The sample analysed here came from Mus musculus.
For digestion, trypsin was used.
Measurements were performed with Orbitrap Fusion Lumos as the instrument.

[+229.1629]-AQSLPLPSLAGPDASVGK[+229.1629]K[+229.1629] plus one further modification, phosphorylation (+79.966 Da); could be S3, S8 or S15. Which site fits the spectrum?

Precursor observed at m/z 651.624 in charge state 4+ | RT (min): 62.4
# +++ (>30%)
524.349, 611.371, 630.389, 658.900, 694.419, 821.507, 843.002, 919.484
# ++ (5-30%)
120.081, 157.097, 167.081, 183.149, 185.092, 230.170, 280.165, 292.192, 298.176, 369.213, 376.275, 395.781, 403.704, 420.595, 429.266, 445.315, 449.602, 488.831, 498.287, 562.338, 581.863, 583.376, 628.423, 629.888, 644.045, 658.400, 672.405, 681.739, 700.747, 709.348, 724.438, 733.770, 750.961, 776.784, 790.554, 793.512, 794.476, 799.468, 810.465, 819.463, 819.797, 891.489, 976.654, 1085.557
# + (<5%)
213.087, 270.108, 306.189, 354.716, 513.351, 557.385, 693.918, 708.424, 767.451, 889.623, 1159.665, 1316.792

What is seen for y(12)++ at 794.476, y(13)++ at 843.002 and b(6) at 919.484 fits S3 and does not fit S8. Checked against y(8)++ at 630.389, y(9)++ at 658.900 and y(10)++ at 694.419: S3 fits, no fit for S15. The position is S3, as in [+229.1629]-AQS[+79.9663]LPLPSLAGPDASVGK[+229.1629]K[+229.1629].

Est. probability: 0.99
Peak labels:
ion	m/z
y(1)	376.275
y(3)	790.554
y(3)++	395.781
y(4)	889.623
y(4)++	445.315
y(5)	976.654
y(5)++	488.831
y(6)++	524.349
y(7)++	581.863
y(8)++	630.389
y(8)+++	420.595
y(9)	1316.792
y(9)++	658.900
y(10)++	694.419
y(11)++	750.961
y(12)++	794.476
y(13)++	843.002
y(13)+++	562.338
b(2)	429.266
b(4)	709.348
b(6)	919.484
b(3)-H3PO4	498.287
b(4)-H3PO4	611.371
b(5)-H3PO4	708.424
b(6)-H3PO4	821.507
b(8)-H2O	1085.557
a(6)	891.489
internal VG	157.097
internal PS-H2O	167.081
internal PS	185.092
internal PD	213.087
internal GPD	270.108
internal LPS-H2O	280.165
internal LPS	298.176
internal PSLA	369.213
tag ion	230.170